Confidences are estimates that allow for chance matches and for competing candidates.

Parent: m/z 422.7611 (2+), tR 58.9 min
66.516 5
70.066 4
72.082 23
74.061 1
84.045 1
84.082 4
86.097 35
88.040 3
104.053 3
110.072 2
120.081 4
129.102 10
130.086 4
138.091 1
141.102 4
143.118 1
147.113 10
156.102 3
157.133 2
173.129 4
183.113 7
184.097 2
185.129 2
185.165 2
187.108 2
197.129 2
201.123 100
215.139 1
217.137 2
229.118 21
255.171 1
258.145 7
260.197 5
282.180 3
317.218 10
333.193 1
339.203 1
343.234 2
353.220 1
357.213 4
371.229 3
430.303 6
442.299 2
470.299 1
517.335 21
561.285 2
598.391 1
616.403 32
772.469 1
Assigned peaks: 147.113 is y1 | 260.197 is y2 | 317.218 is y3 | 430.303 is y4 | 517.335 is y5 | 616.403 is y6 | 229.118 is b2 | 129.102 is y1-H2O | 130.086 is y1-NH3 | 598.391 is y6-H2O | 88.040 is a1 | 201.123 is a2 | 187.108 is internal VS | 258.145 is internal SLG | 357.213 is internal VSLG | 371.229 is internal SLGL | 72.082 is V immonium | 84.082 is K-NH3 immonium | 86.097 is L/I immonium
Proposed peptide: DLVSLGLK
Chance of being right: 0.99
Mods: none; Formula: C38H69N9O12; Monoisotopic mass: 843.5066 Da; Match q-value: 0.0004; Observed mass: 843.508 Da; Stretches of unproven order: D1-L2

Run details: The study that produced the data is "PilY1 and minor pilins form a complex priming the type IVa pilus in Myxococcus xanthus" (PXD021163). Sample origin: Myxococcus xanthus DK 1622. Conditions of this sample: strain: DK1622 derivative. Protease used: trypsin. Data were collected on Q Exactive.